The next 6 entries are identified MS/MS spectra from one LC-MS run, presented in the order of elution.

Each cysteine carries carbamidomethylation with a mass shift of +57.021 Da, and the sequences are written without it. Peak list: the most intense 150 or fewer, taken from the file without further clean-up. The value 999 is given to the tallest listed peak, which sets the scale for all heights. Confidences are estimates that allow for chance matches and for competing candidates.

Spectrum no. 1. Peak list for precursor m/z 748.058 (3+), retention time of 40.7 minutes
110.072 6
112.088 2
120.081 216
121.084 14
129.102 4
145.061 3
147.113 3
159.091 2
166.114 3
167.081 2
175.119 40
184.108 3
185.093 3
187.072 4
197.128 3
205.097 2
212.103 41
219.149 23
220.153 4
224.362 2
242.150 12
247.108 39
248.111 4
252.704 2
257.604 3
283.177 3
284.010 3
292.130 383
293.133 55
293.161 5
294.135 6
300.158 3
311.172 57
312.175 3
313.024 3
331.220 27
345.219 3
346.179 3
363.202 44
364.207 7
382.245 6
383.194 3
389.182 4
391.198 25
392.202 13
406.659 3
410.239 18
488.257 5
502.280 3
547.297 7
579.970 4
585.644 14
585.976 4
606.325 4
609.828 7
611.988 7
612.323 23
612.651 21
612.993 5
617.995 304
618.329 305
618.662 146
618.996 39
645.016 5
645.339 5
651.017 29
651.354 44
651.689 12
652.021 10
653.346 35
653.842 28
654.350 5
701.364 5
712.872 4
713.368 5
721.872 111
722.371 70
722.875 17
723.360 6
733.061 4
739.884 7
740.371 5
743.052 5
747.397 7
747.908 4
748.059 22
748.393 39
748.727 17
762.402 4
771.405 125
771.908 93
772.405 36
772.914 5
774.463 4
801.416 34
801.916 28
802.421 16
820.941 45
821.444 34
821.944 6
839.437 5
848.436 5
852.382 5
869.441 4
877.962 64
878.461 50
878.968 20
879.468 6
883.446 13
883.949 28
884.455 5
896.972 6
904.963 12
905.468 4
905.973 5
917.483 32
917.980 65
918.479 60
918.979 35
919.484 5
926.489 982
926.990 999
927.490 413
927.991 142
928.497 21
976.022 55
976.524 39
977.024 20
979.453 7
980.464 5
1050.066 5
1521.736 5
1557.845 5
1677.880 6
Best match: SGFVPNVVHSSEEVVKSERR
P(correct): 0.90
Interpreted peaks:
mz,ion
175.119,y1
331.220,y2
166.114,y2 2+
547.297,y4
774.463,y6
609.828,y10 2+
653.346,y11 2+
721.872,y12 2+
771.405,y13 2+
820.941,y14 2+
877.962,y15 2+
926.489,y16 2+
976.022,y17 2+
651.017,y17 3+
145.061,b2
292.130,b3
391.198,b4
701.364,b7
848.436,b16 2+
712.872,y12-H2O 2+
762.402,y13-H2O 2+
869.441,y15-NH3 2+
917.483,y16-H2O 2+
917.980,y16-NH3 2+
839.437,b16-H2O 2+
883.446,b17-NH3 2+
363.202,a4
748.059,p 3+
184.108,internal-PN-CO
197.128,internal-VP
205.097,internal-GF
212.103,internal-PN
311.172,internal-VPN
410.239,internal-VPNV
110.072,imm. H
112.088,imm. R-NH3
120.081,imm. F
121.084,imm. F iso1
293.133,b3 iso1
294.135,b3 iso2
312.175,internal-VPN iso1
364.207,a4 iso1
392.202,b4 iso1
651.354,y17 3+ iso1
651.689,y17 3+ iso2
652.021,y17 3+ iso3
653.842,y11 2+ iso1
654.350,y11 2+ iso2
713.368,y12-H2O 2+ iso1
722.371,y12 2+ iso1
722.875,y12 2+ iso2
748.393,p 3+ iso1
748.727,p 3+ iso2
771.908,y13 2+ iso1
772.405,y13 2+ iso2
772.914,y13 2+ iso3
821.444,y14 2+ iso1
821.944,y14 2+ iso2
878.461,y15 2+ iso1
878.968,y15 2+ iso2
879.468,y15 2+ iso3
918.479,y16-NH3 2+ iso1
918.979,y16-NH3 2+ iso2
919.484,y16-NH3 2+ iso3
926.990,y16 2+ iso1
927.490,y16 2+ iso2
927.991,y16 2+ iso3
976.524,y17 2+ iso1
977.024,y17 2+ iso2

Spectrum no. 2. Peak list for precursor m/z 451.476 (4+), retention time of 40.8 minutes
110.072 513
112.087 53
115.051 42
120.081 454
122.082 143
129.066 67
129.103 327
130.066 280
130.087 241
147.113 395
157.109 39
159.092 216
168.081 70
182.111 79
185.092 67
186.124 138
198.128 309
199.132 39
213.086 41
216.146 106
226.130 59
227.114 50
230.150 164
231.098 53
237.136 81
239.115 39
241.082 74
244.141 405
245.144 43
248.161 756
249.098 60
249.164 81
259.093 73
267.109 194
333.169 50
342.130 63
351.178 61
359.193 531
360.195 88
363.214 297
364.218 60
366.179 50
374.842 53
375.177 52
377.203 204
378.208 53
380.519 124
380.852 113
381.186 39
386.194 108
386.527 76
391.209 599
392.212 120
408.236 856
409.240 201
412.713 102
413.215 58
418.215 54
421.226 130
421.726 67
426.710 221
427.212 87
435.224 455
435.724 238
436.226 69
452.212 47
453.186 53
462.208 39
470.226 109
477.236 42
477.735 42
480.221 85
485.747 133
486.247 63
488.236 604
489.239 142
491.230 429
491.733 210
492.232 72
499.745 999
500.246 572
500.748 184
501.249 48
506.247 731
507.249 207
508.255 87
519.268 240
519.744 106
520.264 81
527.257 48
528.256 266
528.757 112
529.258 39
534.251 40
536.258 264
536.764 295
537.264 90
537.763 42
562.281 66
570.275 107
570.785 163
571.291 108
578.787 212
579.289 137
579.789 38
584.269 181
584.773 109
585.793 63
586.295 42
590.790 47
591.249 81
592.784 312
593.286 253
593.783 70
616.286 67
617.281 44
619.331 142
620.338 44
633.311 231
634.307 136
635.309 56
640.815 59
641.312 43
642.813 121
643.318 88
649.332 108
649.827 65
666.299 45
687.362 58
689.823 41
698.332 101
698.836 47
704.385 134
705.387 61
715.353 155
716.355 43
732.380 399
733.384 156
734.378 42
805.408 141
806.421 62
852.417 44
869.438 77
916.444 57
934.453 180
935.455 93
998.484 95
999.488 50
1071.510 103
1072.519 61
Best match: RSFQNVHEWLEETK
P(correct): 0.99
Interpreted peaks:
mz,ion
147.113,y1
248.161,y2
377.203,y3
506.247,y4
619.331,y5
805.408,y6
934.453,y7
1071.510,y8
536.258,y8 2+
585.793,y9 2+
642.813,y10 2+
244.141,b2
391.209,b3
519.268,b4
633.311,b5
732.380,b6
869.438,b7
435.224,b7 2+
998.484,b8
499.745,b8 2+
592.784,b9 2+
649.332,b10 2+
129.103,y1-H2O
130.087,y1-NH3
230.150,y2-H2O
359.193,y3-H2O
488.236,y4-H2O
916.444,y7-H2O
527.257,y8-H2O 2+
698.332,y11-NH3 2+
226.130,b2-H2O
227.114,b2-NH3
616.286,b5-NH3
715.353,b6-NH3
852.417,b7-NH3
426.710,b7-NH3 2+
491.230,b8-NH3 2+
584.269,b9-NH3 2+
640.815,b10-NH3 2+
216.146,a2
363.214,a3
704.385,a6
213.086,internal-ET-H2O
231.098,internal-ET
237.136,internal-VH
239.115,internal-HE-CO
241.082,internal-EE-H2O
249.098,internal-HE-H2O
259.093,internal-EE
267.109,internal-HE
351.178,internal-NVH
366.179,internal-VHE
453.186,internal-HEW
480.221,internal-NVHE
110.072,imm. H
112.087,imm. R-NH3
120.081,imm. F
159.092,imm. W
245.144,b2 iso1
249.164,y2 iso1
360.195,y3-H2O iso1
364.218,a3 iso1
378.208,y3 iso1
392.212,b3 iso1
427.212,b7-NH3 2+ iso1
435.724,b7 2+ iso1
436.226,b7 2+ iso2
489.239,y4-H2O iso1
491.733,b8-NH3 2+ iso1
492.232,b8-NH3 2+ iso2
500.246,b8 2+ iso1
500.748,b8 2+ iso2
501.249,b8 2+ iso3
507.249,y4 iso1
508.255,y4 iso2
536.764,y8 2+ iso1
537.264,y8 2+ iso2
537.763,y8 2+ iso3
584.773,b9-NH3 2+ iso1
586.295,y9 2+ iso1
593.286,b9 2+ iso1
593.783,b9 2+ iso2
620.338,y5 iso1
641.312,b10-NH3 2+ iso1
643.318,y10 2+ iso1
698.836,y11-NH3 2+ iso1
705.387,a6 iso1
716.355,b6-NH3 iso1
733.384,b6 iso1
935.455,y7 iso1
999.488,b8 iso1
1072.519,y8 iso1

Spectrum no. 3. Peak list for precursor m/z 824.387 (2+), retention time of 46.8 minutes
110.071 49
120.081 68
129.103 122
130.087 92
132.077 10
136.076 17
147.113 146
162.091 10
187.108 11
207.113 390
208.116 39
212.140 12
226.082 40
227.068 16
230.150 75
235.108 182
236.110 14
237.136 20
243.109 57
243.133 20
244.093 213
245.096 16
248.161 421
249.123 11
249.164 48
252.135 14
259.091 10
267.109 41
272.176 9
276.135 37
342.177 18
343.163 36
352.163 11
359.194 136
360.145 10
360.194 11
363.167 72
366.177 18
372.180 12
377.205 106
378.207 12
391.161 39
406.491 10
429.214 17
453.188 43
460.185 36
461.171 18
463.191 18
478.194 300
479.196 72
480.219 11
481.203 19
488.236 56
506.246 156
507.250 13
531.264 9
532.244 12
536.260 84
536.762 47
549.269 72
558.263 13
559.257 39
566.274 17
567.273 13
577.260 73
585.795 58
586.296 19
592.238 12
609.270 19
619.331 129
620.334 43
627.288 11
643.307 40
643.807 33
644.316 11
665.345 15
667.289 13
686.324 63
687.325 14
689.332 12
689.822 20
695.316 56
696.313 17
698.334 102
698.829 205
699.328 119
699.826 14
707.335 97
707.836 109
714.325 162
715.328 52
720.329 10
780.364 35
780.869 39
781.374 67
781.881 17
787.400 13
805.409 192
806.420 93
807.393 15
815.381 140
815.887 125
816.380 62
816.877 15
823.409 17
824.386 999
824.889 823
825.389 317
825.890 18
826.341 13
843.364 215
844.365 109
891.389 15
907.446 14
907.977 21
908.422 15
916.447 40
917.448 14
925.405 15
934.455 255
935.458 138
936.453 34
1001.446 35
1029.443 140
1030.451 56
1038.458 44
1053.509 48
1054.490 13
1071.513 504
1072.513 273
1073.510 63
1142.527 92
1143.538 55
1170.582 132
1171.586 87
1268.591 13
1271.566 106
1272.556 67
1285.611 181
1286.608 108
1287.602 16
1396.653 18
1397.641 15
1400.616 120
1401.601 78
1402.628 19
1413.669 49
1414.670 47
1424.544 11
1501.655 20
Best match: SFQN(+0.98)VHEWLEETK
P(correct): 0.99
Interpreted peaks:
mz,ion
147.113,y1
248.161,y2
377.205,y3
506.246,y4
619.331,y5
805.409,y6
934.455,y7
1071.513,y8
536.260,y8 2+
1170.582,y9
585.795,y9 2+
1285.611,y10
643.307,y10 2+
1413.669,y11
707.335,y11 2+
780.869,y12 2+
235.108,b2
363.167,b3
478.194,b4
577.260,b5
714.325,b6
843.364,b7
1029.443,b8
1142.527,b9
1271.566,b10
1400.616,b11
1501.655,b12
129.103,y1-H2O
130.087,y1-NH3
230.150,y2-H2O
359.194,y3-H2O
488.236,y4-H2O
787.400,y6-H2O
916.447,y7-H2O
1053.509,y8-H2O
1054.490,y8-NH3
1268.591,y10-NH3
1396.653,y11-NH3
698.334,y11-H2O 2+
698.829,y11-NH3 2+
460.185,b4-H2O
461.171,b4-NH3
559.257,b5-H2O
826.341,b7-NH3
627.288,b10-H2O 2+
207.113,a2
549.269,a5
686.324,a6
1001.446,a8
815.381,p-H2O 2+
824.386,p 2+
237.136,internal-VH
243.133,internal-LE
244.093,internal-QN(+0.98)
259.091,internal-EE
267.109,internal-HE
276.135,internal-FQ
343.163,internal-QN(+0.98)V
352.163,internal-N(+0.98)VH
366.177,internal-VHE
372.180,internal-LEE
391.161,internal-FQN(+0.98)
429.214,internal-EWL
453.188,internal-HEW
480.219,internal-QN(+0.98)VH
481.203,internal-N(+0.98)VHE
566.274,internal-HEWL
110.071,imm. H
120.081,imm. F
208.116,a2 iso1
236.110,b2 iso1
245.096,internal-QN(+0.98) iso1
249.164,y2 iso1
360.194,y3-H2O iso1
378.207,y3 iso1
479.196,b4 iso1
507.250,y4 iso1
536.762,y8 2+ iso1
586.296,y9 2+ iso1
620.334,y5 iso1
643.807,y10 2+ iso1
687.325,a6 iso1
699.328,y11-NH3 2+ iso1
699.826,y11-NH3 2+ iso2
707.836,y11 2+ iso1
715.328,b6 iso1
781.374,y12 2+ iso1
781.881,y12 2+ iso2
815.887,p-H2O 2+ iso1
824.889,p 2+ iso1
825.389,p 2+ iso2
825.890,p 2+ iso3
844.365,b7 iso1
917.448,y7-H2O iso1
935.458,y7 iso1
936.453,y7 iso2
1030.451,b8 iso1
1072.513,y8 iso1
1073.510,y8 iso2
1143.538,b9 iso1
1171.586,y9 iso1
1286.608,y10 iso1
1287.602,y10 iso2
1414.670,y11 iso1

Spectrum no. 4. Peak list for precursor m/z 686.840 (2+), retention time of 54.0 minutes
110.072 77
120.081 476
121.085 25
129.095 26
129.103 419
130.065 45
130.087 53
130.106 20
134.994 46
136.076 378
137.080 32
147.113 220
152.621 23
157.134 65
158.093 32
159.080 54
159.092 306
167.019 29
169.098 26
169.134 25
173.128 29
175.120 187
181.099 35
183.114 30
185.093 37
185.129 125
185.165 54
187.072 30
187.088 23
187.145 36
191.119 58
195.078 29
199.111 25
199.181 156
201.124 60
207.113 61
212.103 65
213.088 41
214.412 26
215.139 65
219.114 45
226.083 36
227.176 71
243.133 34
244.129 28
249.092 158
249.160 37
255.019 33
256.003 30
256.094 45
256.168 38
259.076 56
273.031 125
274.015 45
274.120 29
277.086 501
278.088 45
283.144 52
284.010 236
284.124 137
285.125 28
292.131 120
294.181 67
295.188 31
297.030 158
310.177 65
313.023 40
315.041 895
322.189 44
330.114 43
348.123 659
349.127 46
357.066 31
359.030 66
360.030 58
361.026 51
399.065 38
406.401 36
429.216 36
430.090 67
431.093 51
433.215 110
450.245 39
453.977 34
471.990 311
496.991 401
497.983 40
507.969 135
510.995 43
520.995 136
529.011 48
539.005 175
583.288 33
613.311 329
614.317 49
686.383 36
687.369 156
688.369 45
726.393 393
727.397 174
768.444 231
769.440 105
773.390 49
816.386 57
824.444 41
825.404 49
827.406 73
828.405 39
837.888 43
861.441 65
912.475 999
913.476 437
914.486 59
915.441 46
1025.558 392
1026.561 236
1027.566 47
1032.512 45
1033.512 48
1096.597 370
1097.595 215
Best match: M(+15.99)EAIWLYQFR
P(correct): 0.99
Interpreted peaks:
mz,ion
175.120,y1
322.189,y2
450.245,y3
613.311,y4
726.393,y5
912.475,y6
1025.558,y7
1096.597,y8
277.086,b2
348.123,b3
158.093,y1-NH3
213.088,b2-CH4SO
259.076,b2-H2O
284.124,b3-CH4SO
330.114,b3-H2O
583.288,b5-CH4SO
249.092,a2
157.134,internal-AI-CO
185.129,internal-AI
292.131,internal-YQ
120.081,imm. F
136.076,imm. Y
159.092,imm. W
121.085,imm. F iso1
137.080,imm. Y iso1
278.088,b2 iso1
285.125,b3-CH4SO iso1
349.127,b3 iso1
614.317,y4 iso1
727.397,y5 iso1
913.476,y6 iso1
914.486,y6 iso2
1026.561,y7 iso1
1027.566,y7 iso2
1097.595,y8 iso1

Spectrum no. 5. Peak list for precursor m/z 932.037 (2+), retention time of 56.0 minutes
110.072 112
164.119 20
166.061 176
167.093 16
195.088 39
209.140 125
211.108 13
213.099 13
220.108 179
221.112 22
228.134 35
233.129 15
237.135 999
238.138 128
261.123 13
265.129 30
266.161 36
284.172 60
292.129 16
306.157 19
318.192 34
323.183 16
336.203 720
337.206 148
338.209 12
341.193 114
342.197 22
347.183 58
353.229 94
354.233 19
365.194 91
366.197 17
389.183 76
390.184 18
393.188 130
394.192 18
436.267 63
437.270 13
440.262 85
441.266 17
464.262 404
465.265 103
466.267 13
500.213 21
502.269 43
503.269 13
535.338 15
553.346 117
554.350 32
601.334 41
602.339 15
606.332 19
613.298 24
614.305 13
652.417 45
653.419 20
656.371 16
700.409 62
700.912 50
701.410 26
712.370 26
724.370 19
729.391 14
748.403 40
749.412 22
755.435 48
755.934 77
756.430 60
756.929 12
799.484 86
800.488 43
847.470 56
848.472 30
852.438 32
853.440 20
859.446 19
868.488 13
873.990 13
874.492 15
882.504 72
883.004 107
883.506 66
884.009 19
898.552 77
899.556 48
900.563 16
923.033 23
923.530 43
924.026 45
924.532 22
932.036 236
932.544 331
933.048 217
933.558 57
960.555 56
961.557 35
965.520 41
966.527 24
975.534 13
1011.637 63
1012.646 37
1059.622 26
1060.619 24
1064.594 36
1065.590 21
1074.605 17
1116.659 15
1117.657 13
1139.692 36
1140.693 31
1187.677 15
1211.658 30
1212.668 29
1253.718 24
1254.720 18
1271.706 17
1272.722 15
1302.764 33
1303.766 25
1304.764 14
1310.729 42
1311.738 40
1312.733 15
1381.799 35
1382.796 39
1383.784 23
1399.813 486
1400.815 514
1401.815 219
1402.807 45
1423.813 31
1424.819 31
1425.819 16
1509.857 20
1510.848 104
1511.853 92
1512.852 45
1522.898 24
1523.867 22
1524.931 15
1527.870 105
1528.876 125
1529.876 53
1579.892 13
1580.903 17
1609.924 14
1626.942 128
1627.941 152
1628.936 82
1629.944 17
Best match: VHVQPYQIVFVLVGHK
P(correct): 0.99
Interpreted peaks:
mz,ion
284.172,y2
341.193,y3
440.262,y4
553.346,y5
652.417,y6
799.484,y7
898.552,y8
1011.637,y9
1139.692,y10
1302.764,y11
1399.813,y12
700.409,y12 2+
1527.870,y13
1626.942,y14
882.504,y15 2+
237.135,b2
336.203,b3
464.262,b4
852.438,b7
965.520,b8
1064.594,b9
1211.658,b10
606.332,b10 2+
1310.729,b11
1423.813,b12
1579.892,b14
266.161,y2-H2O
323.183,y3-H2O
1382.796,y12-NH3
1510.848,y13-NH3
1609.924,y14-NH3
873.990,y15-NH3 2+
318.192,b3-H2O
209.140,a2
436.267,a4
923.033,p-H2O 2+
923.530,p-NH3 2+
932.036,p 2+
167.093,internal-GH-CO
195.088,internal-GH
228.134,internal-VQ
233.129,internal-PY-CO
261.123,internal-PY
292.129,internal-YQ
365.194,internal-HVQ
389.183,internal-QPY
502.269,internal-PYQI
601.334,internal-PYQIV
748.403,internal-PYQIVF
110.072,imm. H
238.138,b2 iso1
337.206,b3 iso1
338.209,b3 iso2
342.197,y3 iso1
366.197,internal-HVQ iso1
390.184,internal-QPY iso1
437.270,a4 iso1
441.266,y4 iso1
465.265,b4 iso1
466.267,b4 iso2
503.269,internal-PYQI iso1
554.350,y5 iso1
602.339,internal-PYQIV iso1
653.419,y6 iso1
700.912,y12 2+ iso1
701.410,y12 2+ iso2
749.412,internal-PYQIVF iso1
800.488,y7 iso1
853.440,b7 iso1
874.492,y15-NH3 2+ iso1
883.004,y15 2+ iso1
883.506,y15 2+ iso2
884.009,y15 2+ iso3
899.556,y8 iso1
900.563,y8 iso2
924.026,p-NH3 2+ iso1
924.532,p-NH3 2+ iso2
932.544,p 2+ iso1
933.048,p 2+ iso2
966.527,b8 iso1
1012.646,y9 iso1
1065.590,b9 iso1
1140.693,y10 iso1
1212.668,b10 iso1
1303.766,y11 iso1
1304.764,y11 iso2
1311.738,b11 iso1
1312.733,b11 iso2
1400.815,y12 iso1
1401.815,y12 iso2
1402.807,y12 iso3
1424.819,b12 iso1
1425.819,b12 iso2
1511.853,y13-NH3 iso1
1512.852,y13-NH3 iso2
1528.876,y13 iso1
1529.876,y13 iso2
1580.903,b14 iso1
1627.941,y14 iso1
1628.936,y14 iso2
1629.944,y14 iso3

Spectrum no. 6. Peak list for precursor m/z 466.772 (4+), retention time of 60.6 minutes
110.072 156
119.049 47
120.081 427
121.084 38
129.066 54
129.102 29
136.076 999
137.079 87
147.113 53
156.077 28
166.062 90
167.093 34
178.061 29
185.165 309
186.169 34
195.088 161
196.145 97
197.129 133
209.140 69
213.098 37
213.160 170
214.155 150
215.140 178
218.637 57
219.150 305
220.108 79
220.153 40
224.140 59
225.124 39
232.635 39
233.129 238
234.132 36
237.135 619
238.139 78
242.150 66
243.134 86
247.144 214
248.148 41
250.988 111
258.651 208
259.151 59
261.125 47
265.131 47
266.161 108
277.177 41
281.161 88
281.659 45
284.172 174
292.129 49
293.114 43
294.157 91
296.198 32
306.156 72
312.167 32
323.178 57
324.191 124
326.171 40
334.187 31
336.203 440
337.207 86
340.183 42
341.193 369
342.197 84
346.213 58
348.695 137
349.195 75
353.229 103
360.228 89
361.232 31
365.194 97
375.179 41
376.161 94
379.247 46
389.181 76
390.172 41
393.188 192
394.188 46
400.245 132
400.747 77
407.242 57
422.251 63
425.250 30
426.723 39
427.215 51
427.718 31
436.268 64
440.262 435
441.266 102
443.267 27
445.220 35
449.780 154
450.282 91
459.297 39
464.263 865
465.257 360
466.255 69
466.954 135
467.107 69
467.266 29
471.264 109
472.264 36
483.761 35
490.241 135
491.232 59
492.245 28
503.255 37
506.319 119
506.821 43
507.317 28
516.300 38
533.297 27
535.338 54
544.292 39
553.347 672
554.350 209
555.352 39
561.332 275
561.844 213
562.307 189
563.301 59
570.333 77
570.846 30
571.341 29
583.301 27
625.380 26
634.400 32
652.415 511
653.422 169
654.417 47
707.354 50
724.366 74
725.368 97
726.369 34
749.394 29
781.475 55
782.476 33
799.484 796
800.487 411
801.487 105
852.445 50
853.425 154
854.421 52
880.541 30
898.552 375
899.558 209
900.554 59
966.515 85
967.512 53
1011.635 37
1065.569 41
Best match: VHVQPYQIVFVLVGHK via the M+1 peak
P(correct): 0.85
Interpreted peaks:
mz,ion
147.113,y1
284.172,y2
341.193,y3
440.262,y4
553.347,y5
277.177,y5 2+
652.415,y6
799.484,y7
400.245,y7 2+
898.552,y8
449.780,y8 2+
1011.635,y9
506.319,y9 2+
237.135,b2
336.203,b3
464.263,b4
232.635,b4 2+
281.161,b5 2+
852.445,b7
426.723,b7 2+
129.102,y1-H2O
266.161,y2-H2O
422.251,y4-H2O
561.844,y10-NH3 2+
544.292,b5-NH3
707.354,b6-NH3
209.140,a2
436.268,a4
167.093,internal-GH-CO
185.165,internal-IV-CO
195.088,internal-GH
213.160,internal-IV
214.155,internal-QI-CO
219.150,internal-VF-CO
233.129,internal-PY-CO
242.150,internal-QI
247.144,internal-VF
261.125,internal-PY
292.129,internal-YQ
294.157,internal-VGH
346.213,internal-VFV
360.228,internal-IVF
365.194,internal-HVQ
389.181,internal-QPY
407.242,internal-LVGH
459.297,internal-IVFV
110.072,imm. H
120.081,imm. F
136.076,imm. Y
121.084,imm. F iso1
137.079,imm. Y iso1
186.169,internal-IV-CO iso1
220.153,internal-VF-CO iso1
234.132,internal-PY-CO iso1
238.139,b2 iso1
248.148,internal-VF iso1
337.207,b3 iso1
342.197,y3 iso1
361.232,internal-IVF iso1
400.747,y7 2+ iso1
441.266,y4 iso1
450.282,y8 2+ iso1
506.821,y9 2+ iso1
554.350,y5 iso1
555.352,y5 iso2
653.422,y6 iso1
800.487,y7 iso1
801.487,y7 iso2
899.558,y8 iso1
900.554,y8 iso2

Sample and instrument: The sample was sourced from Homo sapiens. Peptides were generated by digestion with trypsin. Fragmentation was carried out by HCD.